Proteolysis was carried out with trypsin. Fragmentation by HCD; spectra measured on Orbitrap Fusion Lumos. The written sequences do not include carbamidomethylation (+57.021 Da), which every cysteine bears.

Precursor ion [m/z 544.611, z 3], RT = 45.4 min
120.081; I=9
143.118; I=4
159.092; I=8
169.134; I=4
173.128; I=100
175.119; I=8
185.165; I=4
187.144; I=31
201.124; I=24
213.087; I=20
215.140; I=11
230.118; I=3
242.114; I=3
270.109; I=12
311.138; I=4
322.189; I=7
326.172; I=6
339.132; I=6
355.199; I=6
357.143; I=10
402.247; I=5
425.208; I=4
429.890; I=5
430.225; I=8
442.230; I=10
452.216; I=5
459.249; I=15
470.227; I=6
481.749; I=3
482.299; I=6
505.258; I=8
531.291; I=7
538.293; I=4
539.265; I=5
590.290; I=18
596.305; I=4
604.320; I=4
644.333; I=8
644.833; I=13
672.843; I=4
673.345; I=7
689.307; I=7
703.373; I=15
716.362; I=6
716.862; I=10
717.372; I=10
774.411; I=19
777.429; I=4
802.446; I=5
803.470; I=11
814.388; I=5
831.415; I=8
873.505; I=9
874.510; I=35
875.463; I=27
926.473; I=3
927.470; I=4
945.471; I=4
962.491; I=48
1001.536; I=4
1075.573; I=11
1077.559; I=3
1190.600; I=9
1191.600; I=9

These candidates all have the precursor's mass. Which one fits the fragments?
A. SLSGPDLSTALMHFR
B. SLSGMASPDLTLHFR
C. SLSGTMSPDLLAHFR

A, SLSGPDLSTALMHFR. The matched b and y ions number 17 for A, 7 for B and 7 for C.

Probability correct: 0.99
Fragment assignments: 175.12 -> y1, 322.19 -> y2, 459.25 -> y3, 590.29 -> y4, 703.37 -> y5, 774.41 -> y6, 875.46 -> y7, 962.49 -> y8, 481.75 -> y8^2+, 1075.57 -> y9, 538.29 -> y9^2+, 1190.60 -> y10, 644.33 -> y11^2+, 672.84 -> y12^2+, 716.36 -> y13^2+, 201.12 -> b2, 442.23 -> b5, 945.47 -> y8-NH3, 173.13 -> a2, 213.09 -> internal-PD, 242.11 -> internal-SGP, 270.11 -> internal-GPD, 326.17 -> internal-PDL, 355.20 -> internal-LSGP, 357.14 -> internal-SGPD, 120.08 -> immonium F, 716.86 -> y13^2+ iso1, 1191.60 -> y10 iso1